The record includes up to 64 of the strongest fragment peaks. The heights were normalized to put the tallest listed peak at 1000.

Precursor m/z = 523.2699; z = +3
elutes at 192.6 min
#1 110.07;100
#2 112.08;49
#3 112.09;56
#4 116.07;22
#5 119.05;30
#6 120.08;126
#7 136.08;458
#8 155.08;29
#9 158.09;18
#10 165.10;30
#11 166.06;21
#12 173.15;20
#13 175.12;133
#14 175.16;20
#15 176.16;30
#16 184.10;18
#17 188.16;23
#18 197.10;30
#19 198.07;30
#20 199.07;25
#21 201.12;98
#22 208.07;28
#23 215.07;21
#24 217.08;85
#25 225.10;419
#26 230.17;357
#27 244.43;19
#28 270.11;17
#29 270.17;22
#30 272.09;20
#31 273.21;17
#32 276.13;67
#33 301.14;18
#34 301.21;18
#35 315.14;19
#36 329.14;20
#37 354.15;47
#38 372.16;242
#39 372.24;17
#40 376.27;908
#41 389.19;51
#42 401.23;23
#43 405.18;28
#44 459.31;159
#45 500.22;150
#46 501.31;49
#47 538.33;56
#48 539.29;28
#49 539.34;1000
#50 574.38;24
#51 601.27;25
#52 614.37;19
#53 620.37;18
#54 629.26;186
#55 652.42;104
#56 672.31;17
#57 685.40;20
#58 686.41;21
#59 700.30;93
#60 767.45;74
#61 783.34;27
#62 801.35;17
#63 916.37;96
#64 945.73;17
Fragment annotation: 376.27 is y1+ | 539.34 is y2+ | 270.17 is y2++ | 652.42 is y3+ | 767.45 is y4+ | 225.10 is b2+ | 372.16 is b3+ | 500.22 is b4+ | 629.26 is b5+ | 315.14 is b5++ | 700.30 is b6+ | 801.35 is b7+ | 916.37 is b8+ | 354.15 is b3-H2O+ | 783.34 is b7-H2O+ | 197.10 is a2+ | 601.27 is a5+ | 672.31 is a6+ | 199.07 is internal TD-H2O | 217.08 is internal TD | 276.13 is internal FQ | 329.14 is internal QEA | 405.18 is internal FQE | 110.07 is immonium H | 120.08 is immonium F | 136.08 is immonium Y | 230.17 is tag ion
Top hit: SHFQEATDIYK[TMT6plex]
Posterior probability: 0.99
Modified residues: a TMT 6/10/11-plex tag on K11
Monoisotopic mass: 1566.7881 Da
Precursor error: -0.2 ppm
Matched intensity: 79%
Cleavages seen: 9 of 10
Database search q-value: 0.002

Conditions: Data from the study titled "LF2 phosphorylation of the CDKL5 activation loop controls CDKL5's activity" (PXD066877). The sample comes from Chlamydomonas reinhardtii. The study asks how the kinase CDKL5 (LF5) is activated by LF2 and how its loss changes cilia in Chlamydomonas. Purified flagella from wild type and lf5 mutant cells, along with CDKL5 mutant and rescued strains, were compared by TMT-labelled proteomics and phosphoproteomics. Each run holds a TMT mix of several strains. Proteins were proteolysed with trypsin. The technique used to fragment the peptides was HCD.